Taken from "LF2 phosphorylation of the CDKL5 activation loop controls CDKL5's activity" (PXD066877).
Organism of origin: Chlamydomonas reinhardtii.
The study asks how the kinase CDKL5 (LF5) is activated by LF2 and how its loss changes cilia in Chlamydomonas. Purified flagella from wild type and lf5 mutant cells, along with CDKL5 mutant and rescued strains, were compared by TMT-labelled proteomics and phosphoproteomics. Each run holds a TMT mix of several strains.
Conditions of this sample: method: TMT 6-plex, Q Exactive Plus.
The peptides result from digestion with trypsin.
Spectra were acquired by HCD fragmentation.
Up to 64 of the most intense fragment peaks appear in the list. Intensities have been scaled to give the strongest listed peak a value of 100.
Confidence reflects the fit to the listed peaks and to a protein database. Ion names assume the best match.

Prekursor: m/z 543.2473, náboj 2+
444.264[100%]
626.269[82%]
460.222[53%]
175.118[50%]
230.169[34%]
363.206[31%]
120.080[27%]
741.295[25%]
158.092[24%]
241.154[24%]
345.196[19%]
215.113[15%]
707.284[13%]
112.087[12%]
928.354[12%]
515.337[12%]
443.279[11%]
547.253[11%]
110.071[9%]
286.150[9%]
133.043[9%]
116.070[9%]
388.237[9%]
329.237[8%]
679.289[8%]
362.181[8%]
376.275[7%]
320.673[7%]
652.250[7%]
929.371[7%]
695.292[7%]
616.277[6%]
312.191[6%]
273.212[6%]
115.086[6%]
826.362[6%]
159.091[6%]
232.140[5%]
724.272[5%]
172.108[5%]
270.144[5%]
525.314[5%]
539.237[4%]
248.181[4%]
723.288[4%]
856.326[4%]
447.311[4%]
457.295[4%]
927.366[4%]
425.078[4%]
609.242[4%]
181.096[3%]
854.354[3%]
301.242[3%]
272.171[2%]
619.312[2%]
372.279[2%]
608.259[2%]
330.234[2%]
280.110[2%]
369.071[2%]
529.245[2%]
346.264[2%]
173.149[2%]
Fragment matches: 112.09 -> imm R-NH3, 120.08 -> imm F, 133.04 -> imm C(cam), 158.09 -> y1-NH3, 175.12 -> y1, 215.11 -> y2-NH3, 230.17 -> tag ion, 232.14 -> y2, 345.20 -> b1, 362.18 -> y3-NH3, 460.22 -> b2, 529.25 -> b3-H2O, 539.24 -> y4, 547.25 -> b3, 608.26 -> y5-H2O, 609.24 -> y5-NH3, 626.27 -> y5, 679.29 -> a4, 707.28 -> b4, 723.29 -> y6-H2O, 724.27 -> y6-NH3, 741.30 -> y6, 826.36 -> a5, 854.35 -> b5
Peptide matches:
#1 (+229.16)-DN(+0.98)SC(+57.02)FGR [secure, 99%]
Modifications: a TMT 6/10/11-plex tag on the N-terminus, deamidation on N2 and carbamidomethylation on C4
Bonds covered: 6 of 6
Protein match: Uncharacterized protein (CHLRE_01g010400v5, A8HP72)
Residues: 137-143
Stretches of unproven order: none